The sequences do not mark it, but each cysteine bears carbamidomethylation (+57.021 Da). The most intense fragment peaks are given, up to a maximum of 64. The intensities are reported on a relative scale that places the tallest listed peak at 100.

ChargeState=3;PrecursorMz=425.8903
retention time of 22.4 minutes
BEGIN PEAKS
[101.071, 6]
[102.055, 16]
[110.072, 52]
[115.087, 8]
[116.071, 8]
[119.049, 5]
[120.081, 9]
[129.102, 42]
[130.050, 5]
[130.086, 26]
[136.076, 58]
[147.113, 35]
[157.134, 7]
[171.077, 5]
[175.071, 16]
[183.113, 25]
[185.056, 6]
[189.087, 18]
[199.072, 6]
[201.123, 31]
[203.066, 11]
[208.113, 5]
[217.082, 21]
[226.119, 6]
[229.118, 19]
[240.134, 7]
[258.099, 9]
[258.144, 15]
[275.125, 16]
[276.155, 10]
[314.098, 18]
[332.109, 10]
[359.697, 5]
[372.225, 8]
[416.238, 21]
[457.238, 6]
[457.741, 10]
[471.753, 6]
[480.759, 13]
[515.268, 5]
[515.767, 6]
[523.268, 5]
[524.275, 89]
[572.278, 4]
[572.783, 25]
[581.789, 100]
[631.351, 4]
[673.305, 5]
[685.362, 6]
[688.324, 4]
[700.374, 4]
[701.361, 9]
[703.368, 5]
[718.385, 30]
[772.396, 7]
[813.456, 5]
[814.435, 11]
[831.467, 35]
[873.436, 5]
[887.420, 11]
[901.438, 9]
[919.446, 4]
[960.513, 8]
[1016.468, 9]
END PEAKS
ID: LDSELSRAQEK
Match confidence: high
Alternatives: none close
Molecular formula: C52H90N16O21
Calculated mass: 1274.6466 Da
Precursor mass error: +1.9 ppm
Matched intensity: 68%
Source protein: Adhesion G protein-coupled receptor B1 (ADGRB1, O14514)
Protein positions: 1329-1339
Measured neutral mass: 1274.649 Da
Assigned peaks: imm. Q at 101.071, imm. E at 102.055, y1-H2O at 129.102, y1-NH3 at 130.086, y1 at 147.113, internal DS-CO at 175.071, internal DS-H2O at 185.056, internal SE-CO at 189.087, internal SE-H2O at 199.072, a2 at 201.123, internal DS at 203.066, internal SE at 217.082, b2 at 229.118, y2-H2O at 258.144, y2 at 276.155, internal DSE-H2O at 314.098, internal DSE at 332.109, y6²⁺ at 359.697, y7²⁺ at 416.238, y4-H2O at 457.238, y8-H2O²⁺ at 471.753, y8²⁺ at 480.759, y9-H2O²⁺ at 515.268, y9-NH3²⁺ at 515.767, y9²⁺ at 524.275, y10-H2O²⁺ at 572.783, y10²⁺ at 581.789, y5 at 631.351, y6-H2O at 700.374, y6-NH3 at 701.361, y6 at 718.385, y7-H2O at 813.456, y7-NH3 at 814.435, y7 at 831.467, y8 at 960.513

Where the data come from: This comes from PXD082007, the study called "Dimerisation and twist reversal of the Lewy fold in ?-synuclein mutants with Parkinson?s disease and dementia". Material from Homo sapiens was analysed. Recorded for this sample: material: brain; extract: sarkosyl-insoluble fraction; clinical group: Parkinson's disease; method: label-free LC-MS/MS, Q Exactive Plus. Protease: trypsin. The method of fragmentation was HCD.